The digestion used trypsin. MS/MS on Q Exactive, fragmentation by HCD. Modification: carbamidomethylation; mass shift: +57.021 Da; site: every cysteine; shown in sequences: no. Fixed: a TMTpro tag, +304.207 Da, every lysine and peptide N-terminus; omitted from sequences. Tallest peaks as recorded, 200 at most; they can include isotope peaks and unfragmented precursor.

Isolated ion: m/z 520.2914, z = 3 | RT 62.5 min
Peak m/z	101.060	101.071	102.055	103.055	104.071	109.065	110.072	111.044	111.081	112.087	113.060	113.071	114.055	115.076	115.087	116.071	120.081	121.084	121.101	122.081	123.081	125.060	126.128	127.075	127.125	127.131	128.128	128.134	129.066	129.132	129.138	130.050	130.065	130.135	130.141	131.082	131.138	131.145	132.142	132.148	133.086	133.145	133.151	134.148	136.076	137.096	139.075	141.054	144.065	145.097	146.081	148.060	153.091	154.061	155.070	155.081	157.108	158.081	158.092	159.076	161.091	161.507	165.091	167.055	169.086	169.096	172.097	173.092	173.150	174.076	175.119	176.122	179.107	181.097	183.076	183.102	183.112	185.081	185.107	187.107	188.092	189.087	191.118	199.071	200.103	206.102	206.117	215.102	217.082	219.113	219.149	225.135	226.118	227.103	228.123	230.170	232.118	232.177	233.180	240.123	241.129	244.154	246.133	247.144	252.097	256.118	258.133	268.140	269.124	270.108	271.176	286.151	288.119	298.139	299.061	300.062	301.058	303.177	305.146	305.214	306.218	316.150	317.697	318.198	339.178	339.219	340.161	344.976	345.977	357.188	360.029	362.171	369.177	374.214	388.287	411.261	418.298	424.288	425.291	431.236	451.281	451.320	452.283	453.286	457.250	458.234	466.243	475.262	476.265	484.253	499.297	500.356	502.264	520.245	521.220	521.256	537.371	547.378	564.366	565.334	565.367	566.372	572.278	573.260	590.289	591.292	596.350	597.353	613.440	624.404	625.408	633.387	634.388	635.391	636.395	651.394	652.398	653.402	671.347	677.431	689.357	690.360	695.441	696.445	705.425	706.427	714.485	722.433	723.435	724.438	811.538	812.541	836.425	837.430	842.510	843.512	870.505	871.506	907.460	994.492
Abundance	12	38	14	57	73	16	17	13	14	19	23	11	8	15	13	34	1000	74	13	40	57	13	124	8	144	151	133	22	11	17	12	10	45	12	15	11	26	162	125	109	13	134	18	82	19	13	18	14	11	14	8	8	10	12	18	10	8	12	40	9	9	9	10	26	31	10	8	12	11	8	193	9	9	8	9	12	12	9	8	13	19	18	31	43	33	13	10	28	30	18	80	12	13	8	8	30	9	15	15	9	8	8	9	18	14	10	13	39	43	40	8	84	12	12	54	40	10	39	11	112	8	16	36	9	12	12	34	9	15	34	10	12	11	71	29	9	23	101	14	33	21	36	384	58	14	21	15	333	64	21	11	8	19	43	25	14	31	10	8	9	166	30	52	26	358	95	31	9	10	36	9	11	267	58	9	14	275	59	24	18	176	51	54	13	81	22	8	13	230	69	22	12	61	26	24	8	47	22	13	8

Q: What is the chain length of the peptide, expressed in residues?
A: 11 amino acid residues.

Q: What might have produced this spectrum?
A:
- FLSAFVDTAQR (confidence 99%)

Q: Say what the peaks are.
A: 175.119 y1 +R, 303.177 y2 +Q, 374.214 y3 +A, 475.262 y4 +T, 590.289 y5 +D, 689.357 y6 +V, 836.425 y7 +F, 907.460 y8 +A, 994.492 y9 +S, 452.283 b1 +F, 565.367 b2 +L, 652.398 b3 +S, 723.435 b4 +A, 870.505 b5 +F, 157.108 y1-H2O, 158.092 y1-NH3, 286.151 y2-NH3, 357.188 y3-NH3, 457.250 y4-H2O, 458.234 y4-NH3, 572.278 y5-H2O, 573.260 y5-NH3, 671.347 y6-H2O, 634.388 b3-H2O, 705.425 b4-H2O, 424.288 a1, 537.371 a2, 624.404 a3, 695.441 a4, 842.510 a5, 131.082 int(SA-CO), 145.097 int(TA-CO), 155.081 int(TA-H2O), 159.076 int(SA), 173.092 int(TA), 187.107 int(VD-CO), 189.087 int(DT-CO), 191.118 int(AF-CO), 199.071 int(DT-H2O), 200.103 int(AQ), 215.102 int(VD), 217.082 int(DT), 219.113 int(AF), 219.149 int(FV-CO), 247.144 int(FV), 270.108 int(DTA-H2O), 288.119 int(DTA), 298.139 int(VDT-H2O), 316.150 int(VDT), 362.171 int(FVD), 101.071 immonium Q, 112.087 immonium R-NH3, 120.081 immonium F, 305.214 whole tag, 126.128 reporter, 127.125 reporter, 127.131 reporter, 128.128 reporter, 128.134 reporter, 129.132 reporter, 129.138 reporter, 130.135 reporter, 130.141 reporter, 131.138 reporter, 131.145 reporter, 132.142 reporter, 132.148 reporter, 133.145 reporter, 133.151 reporter, 134.148 reporter, 121.084 immonium F iso1, 176.122 y1 iso1, 306.218 whole tag iso1, 425.291 a1 iso1, 453.286 b1 iso1, 476.265 y4 iso1, 566.372 b2 iso1, 591.292 y5 iso1, 625.408 a3 iso1, 635.391 b3-H2O iso1, 636.395 b3-H2O iso2, 653.402 b3 iso1, 690.360 y6 iso1, 696.445 a4 iso1, 706.427 b4-H2O iso1, 724.438 b4 iso1, 837.430 y7 iso1, 843.512 a5 iso1, 871.506 b5 iso1

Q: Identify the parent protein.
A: Bleomycin hydrolase (BLMH, Q13867), residues 114 to 124.

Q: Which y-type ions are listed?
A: y1, y2, y3, y4, y5, y6, y7, y8 and y9.

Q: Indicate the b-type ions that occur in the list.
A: b1, b2, b3, b4 and b5.

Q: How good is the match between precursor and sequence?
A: With a calculated m/z of 520.2898, the error comes to +3.1 ppm.